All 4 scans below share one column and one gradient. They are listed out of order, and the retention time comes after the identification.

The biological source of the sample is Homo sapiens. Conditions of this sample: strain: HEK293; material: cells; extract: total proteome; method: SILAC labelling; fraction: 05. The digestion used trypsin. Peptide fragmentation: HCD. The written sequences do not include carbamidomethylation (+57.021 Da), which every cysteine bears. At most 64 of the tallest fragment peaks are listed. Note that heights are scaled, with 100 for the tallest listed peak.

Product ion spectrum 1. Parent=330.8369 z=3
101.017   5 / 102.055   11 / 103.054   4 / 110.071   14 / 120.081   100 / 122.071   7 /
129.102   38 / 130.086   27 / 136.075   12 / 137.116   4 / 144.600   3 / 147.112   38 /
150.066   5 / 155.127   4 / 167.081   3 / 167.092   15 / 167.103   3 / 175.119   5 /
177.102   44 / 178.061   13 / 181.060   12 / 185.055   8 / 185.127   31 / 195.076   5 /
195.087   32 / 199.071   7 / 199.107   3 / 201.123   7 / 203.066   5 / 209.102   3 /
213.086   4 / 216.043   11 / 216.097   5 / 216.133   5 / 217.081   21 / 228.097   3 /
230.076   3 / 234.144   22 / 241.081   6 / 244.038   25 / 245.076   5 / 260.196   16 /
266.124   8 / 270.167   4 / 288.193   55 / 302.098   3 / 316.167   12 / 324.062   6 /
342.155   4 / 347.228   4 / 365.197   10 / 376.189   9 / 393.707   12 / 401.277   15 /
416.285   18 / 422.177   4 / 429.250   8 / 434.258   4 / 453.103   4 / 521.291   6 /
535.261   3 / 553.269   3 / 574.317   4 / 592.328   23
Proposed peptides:
1) GFGHASSLSK: secure, 99%
Fragment matches: y1 = 147.112, y2 = 234.144, y3 = 347.228, y4 = 434.258, y5 = 521.291, y6 = 592.328, y7++ = 365.197, y8++ = 393.707, y1-H2O = 129.102, y1-NH3 = 130.086, y2-H2O = 216.133, y6-H2O = 574.317, a2 = 177.102, GHA internal = 266.124, FGH internal = 342.155, immonium H = 110.071, immonium F = 120.081
tR = 9.7 min

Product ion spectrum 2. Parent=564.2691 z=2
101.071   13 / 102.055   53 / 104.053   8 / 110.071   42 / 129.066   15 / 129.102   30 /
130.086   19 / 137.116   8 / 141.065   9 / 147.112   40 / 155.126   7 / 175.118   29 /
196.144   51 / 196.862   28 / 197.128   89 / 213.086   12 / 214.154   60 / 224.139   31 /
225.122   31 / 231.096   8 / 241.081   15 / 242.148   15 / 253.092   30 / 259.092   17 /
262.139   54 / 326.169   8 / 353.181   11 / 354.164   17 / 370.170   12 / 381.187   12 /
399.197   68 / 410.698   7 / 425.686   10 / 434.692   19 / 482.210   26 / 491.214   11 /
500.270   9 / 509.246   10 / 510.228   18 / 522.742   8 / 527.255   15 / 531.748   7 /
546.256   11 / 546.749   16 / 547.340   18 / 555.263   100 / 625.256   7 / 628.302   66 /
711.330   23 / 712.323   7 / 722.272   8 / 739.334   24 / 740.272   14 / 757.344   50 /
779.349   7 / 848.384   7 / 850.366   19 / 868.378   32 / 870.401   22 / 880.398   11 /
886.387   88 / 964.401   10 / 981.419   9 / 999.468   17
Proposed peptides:
1) QLEETQHDK: secure, 99%
Fragment matches: y1 = 147.112, y2 = 262.139, y3 = 399.197, y4 = 527.255, y5 = 628.302, y6 = 757.344, y7 = 886.387, y8 = 999.468, b2 = 242.148, b8 = 981.419, b8++ = 491.214, y1-H2O = 129.102, y1-NH3 = 130.086, y3-H2O = 381.187, y4-H2O = 509.246, y4-NH3 = 510.228, y6-H2O = 739.334, y6-H2O++ = 370.170, y7-H2O = 868.378, y7-H2O++ = 434.692, b2-H2O = 224.139, b2-NH3 = 225.122, b3-H2O = 353.181, b3-NH3 = 354.164, b6-H2O = 711.330, b7-H2O = 848.384, b8-NH3 = 964.401, b8-H2O++ = 482.210, a1 = 101.071, a2 = 214.154, precursor-H2O++ = 555.263, ET-H2O internal = 213.086, ET internal = 231.096, EE-H2O internal = 241.081, HD internal = 253.092, EE internal = 259.092, immonium E = 102.055, immonium H = 110.071
tR = 0.5 min

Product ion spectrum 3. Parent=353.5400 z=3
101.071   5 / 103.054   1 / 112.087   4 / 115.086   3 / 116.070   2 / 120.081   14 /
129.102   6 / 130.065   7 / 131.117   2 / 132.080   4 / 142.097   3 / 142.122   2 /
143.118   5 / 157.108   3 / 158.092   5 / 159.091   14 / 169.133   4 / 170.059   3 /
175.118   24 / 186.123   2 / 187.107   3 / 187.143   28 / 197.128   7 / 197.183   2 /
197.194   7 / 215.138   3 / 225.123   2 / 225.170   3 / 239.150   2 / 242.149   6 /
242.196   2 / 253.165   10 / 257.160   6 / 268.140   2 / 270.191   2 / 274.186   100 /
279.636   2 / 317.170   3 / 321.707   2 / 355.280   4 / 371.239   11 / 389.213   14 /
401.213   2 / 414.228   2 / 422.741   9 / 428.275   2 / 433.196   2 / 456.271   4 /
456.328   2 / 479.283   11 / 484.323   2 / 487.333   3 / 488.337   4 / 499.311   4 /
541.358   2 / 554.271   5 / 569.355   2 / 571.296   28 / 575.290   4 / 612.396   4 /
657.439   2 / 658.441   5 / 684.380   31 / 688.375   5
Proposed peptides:
1) TIRIWDVR: secure, 99%
Fragment matches: y1 = 175.118, y2 = 274.186, y3 = 389.213, y4 = 575.290, y5 = 688.375, y6++ = 422.741, y7++ = 479.283, b2 = 215.138, b3 = 371.239, b3++ = 186.123, b4 = 484.323, y1-H2O = 157.108, y1-NH3 = 158.092, y2-NH3 = 257.160, y4-NH3++ = 279.636, y6-NH3++ = 414.228, b2-H2O = 197.128, a2 = 187.143, a4 = 456.328, IR-CO internal = 242.196, IR internal = 270.191, RIW internal = 456.271, IRIW internal = 569.355, RIWD internal = 571.296, immonium R-NH3 = 112.087, immonium W = 159.091
tR = 38.9 min

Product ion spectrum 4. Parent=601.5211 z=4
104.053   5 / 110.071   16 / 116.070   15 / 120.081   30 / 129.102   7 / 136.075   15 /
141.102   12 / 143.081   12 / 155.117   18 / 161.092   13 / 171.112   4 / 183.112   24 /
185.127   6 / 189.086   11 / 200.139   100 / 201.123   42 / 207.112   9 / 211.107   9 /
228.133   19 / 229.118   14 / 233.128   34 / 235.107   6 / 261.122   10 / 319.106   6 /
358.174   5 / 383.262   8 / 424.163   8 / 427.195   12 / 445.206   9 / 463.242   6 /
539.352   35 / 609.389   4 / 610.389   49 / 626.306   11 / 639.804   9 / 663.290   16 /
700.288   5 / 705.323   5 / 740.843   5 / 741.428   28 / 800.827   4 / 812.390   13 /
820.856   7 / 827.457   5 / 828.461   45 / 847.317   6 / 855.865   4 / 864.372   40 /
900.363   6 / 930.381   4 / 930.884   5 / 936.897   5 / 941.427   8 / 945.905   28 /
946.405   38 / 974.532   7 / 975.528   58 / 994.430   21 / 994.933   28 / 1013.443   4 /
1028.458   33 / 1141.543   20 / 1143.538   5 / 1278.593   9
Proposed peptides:
1) NISTPYSCAMHLSEWYCRK: secure, 99%
Fragment matches: y3 = 463.242, y4 = 626.306, y5 = 812.390, y6 = 941.427, y7 = 1028.458, y8 = 1141.543, y9 = 1278.593, y9++ = 639.804, y10++ = 705.323, y11++ = 740.843, y12++ = 820.856, y13++ = 864.372, y14++ = 945.905, y15+++ = 663.290, b2 = 228.133, b9 = 994.430, y1-H2O = 129.102, y13-NH3++ = 855.865, y14-H2O++ = 936.897, b2-NH3 = 211.107, a2 = 200.139, SCA internal = 319.106, immonium M = 104.053, immonium H = 110.071, immonium Y = 136.075, y14++ isotope = 946.405
tR = 54.2 min